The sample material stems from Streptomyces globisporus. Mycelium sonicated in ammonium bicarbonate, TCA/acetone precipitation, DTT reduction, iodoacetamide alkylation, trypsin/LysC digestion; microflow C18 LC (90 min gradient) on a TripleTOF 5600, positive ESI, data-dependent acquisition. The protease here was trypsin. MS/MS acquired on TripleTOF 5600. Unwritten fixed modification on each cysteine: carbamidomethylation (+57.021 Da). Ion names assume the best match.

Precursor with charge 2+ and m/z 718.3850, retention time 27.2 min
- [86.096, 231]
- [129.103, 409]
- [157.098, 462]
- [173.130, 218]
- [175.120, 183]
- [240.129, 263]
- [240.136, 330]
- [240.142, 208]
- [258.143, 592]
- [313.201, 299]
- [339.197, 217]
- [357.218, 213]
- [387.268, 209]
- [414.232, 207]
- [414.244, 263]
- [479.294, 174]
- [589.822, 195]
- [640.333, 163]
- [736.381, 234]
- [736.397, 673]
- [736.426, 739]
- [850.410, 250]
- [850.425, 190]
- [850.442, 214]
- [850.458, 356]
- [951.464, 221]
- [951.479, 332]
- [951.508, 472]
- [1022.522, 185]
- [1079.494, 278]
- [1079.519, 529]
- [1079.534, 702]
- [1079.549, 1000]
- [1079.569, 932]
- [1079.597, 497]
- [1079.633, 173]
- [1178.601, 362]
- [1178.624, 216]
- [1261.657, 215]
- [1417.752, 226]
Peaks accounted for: y1 +R = 175.120 | y3 +VL = 387.268 | y6 +PHD = 736.397 | y7 +N = 850.458 | y8 +T = 951.508 | y9 +A = 1022.522 | y10 +G = 1079.569 | y11 +V = 1178.624 | y11++ = 589.822 | y12++ +T = 640.333 | b1 +(+43.01)-L = 157.098 | b2 +T = 258.143 | b3 +V = 357.218 | b4 +G = 414.232 | b12 = 1261.657 | b2-H2O = 240.136 | b3-H2O = 339.197 | a1 = 129.103 | L/I immonium = 86.096
Leading candidate: (+43.01)-LTVGATNPHDVLR
Confidence in the match: 80%
Observed mass: 1434.755 Da